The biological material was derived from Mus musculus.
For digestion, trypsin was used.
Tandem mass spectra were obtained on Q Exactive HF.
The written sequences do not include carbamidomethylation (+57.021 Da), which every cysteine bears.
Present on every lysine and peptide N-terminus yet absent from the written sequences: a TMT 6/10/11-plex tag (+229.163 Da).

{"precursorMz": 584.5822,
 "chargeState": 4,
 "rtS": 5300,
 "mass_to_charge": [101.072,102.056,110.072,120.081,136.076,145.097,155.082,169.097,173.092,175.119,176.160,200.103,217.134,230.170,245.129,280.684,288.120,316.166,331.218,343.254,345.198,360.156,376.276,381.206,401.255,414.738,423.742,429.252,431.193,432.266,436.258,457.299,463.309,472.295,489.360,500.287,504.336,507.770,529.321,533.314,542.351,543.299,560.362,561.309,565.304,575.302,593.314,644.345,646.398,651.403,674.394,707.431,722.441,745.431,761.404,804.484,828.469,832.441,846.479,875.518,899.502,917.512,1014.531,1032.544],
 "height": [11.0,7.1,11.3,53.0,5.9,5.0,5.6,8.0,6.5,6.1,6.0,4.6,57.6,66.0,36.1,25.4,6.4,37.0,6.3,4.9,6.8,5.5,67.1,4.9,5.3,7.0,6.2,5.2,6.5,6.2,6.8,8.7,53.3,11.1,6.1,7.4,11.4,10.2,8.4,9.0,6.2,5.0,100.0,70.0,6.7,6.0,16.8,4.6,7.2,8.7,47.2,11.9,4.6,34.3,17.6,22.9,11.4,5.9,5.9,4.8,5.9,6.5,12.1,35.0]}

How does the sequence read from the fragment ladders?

For precursor m/z 584.5822 and charge 4+: neutral mass 2334.300 Da.

Stepping through the y ions from the C-terminus, beginning from water plus a proton (19.018):
y1 376.276: +357.258 = K(+229.16)
y2 463.309: +87.033 = S
y3 560.362: +97.053 = P
y4 707.431: +147.069 = F
y5 804.484: +97.053 = P
y6 875.518: +71.034 = A
The whole peptide (MH+) lies 1459.79 above the last y ion, matching a gap (residues unknown)

The b ions, taken from the N-terminus, build up from a proton (1.007):
b1 331.218: +330.211 = T with the terminal +229.16
b2 432.266: +101.048 = T
b3 561.309: +129.043 = E
b4 674.394: +113.085 = L/I
b5 745.431: +71.037 = A
b6 846.479: +101.048 = T
b7 917.512: +71.033 = A
b8 1032.544: +115.032 = D

The complement of y 875.518 lies 428.25 from b 1032.544: a gap (residues unknown)

These steps get as far as TTELATAD<428.25>APFPSK, leaving the gaps open. Read L as L or I.

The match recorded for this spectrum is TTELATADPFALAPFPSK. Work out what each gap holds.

428.25 Da is PFAL, whose residues add up to 428.242.
Calculated mass 2334.288 Da; observed 2334.300 Da.

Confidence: 99%
Peaks accounted for: 102.056 is imm(E) | 120.081 is imm(F) | 145.097 is int. AT-CO | 155.082 is int. AT-H2O | 169.097 is int. AP | 173.092 is int. AT | 217.134 is int. PF-CO | 230.170 is cleaved tag | 245.129 is int. PF | 280.684 is y3 2+ | 288.120 is int. TAD | 316.166 is int. PFA | 331.218 is b1 | 360.156 is int. DPF | 376.276 is y1 | 429.252 is int. PFAL | 431.193 is int. ADPF | 432.266 is b2 | 463.309 is y2 | 500.287 is int. PFALA | 533.314 is a3 | 542.351 is y3-H2O | 543.299 is b3-H2O | 560.362 is y3 | 561.309 is b3 | 646.398 is a4 | 674.394 is b4 | 707.431 is y4 | 745.431 is b5 | 804.484 is y5 | 828.469 is b6-H2O | 846.479 is b6 | 875.518 is y6 | 899.502 is b7-H2O | 917.512 is b7 | 1014.531 is b8-H2O | 1032.544 is b8